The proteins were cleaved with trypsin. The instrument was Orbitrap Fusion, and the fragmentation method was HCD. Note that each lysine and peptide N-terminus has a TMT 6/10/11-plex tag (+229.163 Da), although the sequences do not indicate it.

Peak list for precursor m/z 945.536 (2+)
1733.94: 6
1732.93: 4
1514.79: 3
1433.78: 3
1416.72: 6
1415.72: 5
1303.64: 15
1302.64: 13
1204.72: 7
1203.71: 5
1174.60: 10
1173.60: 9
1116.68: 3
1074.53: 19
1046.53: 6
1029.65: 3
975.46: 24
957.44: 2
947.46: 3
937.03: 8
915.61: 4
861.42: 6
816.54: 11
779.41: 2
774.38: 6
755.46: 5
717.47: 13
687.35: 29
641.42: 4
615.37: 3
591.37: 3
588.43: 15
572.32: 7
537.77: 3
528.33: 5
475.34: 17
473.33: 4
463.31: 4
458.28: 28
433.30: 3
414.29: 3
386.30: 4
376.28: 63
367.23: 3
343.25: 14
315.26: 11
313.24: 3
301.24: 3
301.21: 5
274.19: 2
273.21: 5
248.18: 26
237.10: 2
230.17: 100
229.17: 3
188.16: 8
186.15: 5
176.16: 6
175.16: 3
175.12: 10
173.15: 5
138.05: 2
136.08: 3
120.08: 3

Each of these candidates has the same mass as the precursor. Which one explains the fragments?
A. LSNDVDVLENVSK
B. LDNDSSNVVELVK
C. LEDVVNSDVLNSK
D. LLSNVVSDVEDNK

B - LDNDSSNVVELVK.

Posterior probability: 0.99
Peak assignments: 230.17: tag ion; 315.26: a1; 343.25: b1; 376.28: y1; 458.28: b2; 475.34: y2; 572.32: b3; 588.43: y3; 687.35: b4; 717.47: y4; 774.38: b5; 816.54: y5; 861.42: b6; 915.61: y6; 937.03: parent-NH3²⁺; 947.46: a7; 957.44: b7-H2O; 975.46: b7; 1029.65: y7; 1046.53: a8; 1074.53: b8; 1116.68: y8; 1173.60: b9; 1174.60: b9 13C; 1203.71: y9; 1204.72: y9 13C; 1302.64: b10; 1303.64: b10 13C; 1415.72: b11; 1416.72: b11 13C; 1514.79: b12